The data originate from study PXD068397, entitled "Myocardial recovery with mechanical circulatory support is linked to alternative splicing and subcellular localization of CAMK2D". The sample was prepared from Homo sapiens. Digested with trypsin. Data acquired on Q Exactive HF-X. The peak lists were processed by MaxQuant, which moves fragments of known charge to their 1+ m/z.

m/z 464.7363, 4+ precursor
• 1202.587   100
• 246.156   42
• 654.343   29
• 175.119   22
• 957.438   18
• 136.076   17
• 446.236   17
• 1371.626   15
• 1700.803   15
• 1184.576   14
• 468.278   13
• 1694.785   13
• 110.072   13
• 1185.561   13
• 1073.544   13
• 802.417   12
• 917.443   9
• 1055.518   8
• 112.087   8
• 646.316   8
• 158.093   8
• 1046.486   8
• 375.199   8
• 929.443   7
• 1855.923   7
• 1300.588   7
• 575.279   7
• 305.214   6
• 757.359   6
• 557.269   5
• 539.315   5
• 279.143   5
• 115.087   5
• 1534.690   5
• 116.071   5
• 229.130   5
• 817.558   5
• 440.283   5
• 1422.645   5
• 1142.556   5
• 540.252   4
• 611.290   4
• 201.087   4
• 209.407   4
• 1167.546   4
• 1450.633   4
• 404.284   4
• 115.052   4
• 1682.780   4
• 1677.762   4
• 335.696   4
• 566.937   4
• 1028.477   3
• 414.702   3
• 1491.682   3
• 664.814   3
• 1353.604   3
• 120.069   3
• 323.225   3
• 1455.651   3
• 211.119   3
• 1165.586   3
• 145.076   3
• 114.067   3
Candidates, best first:
* [TMTpro]-YADERDRAEAEAR, probability 99%
Chemical formula: C70[13C]7H123N23[15N]2O28; Cleavages seen: 12 of 12; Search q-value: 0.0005; Observed mass: 1854.916 Da
Fragment annotation:
175.119: y1
246.156: y2
375.199: y3
446.236: y4
575.279: y5
646.316: y6
802.417: y7
917.443: y8
1073.544: y9
1202.587: y10
468.278: b1
539.315: b2
654.343: b3
158.093: y1-NH3
229.130: y2-NH3
557.269: y5-H2O
1184.576: y10-H2O
1185.561: y10-NH3
1300.588: y11-NH3
1371.626: y12-NH3
440.283: a1
1855.923: prec
201.087: int AE
112.087: Imm-R-NH3
136.076: Imm-Y
305.214: intact tag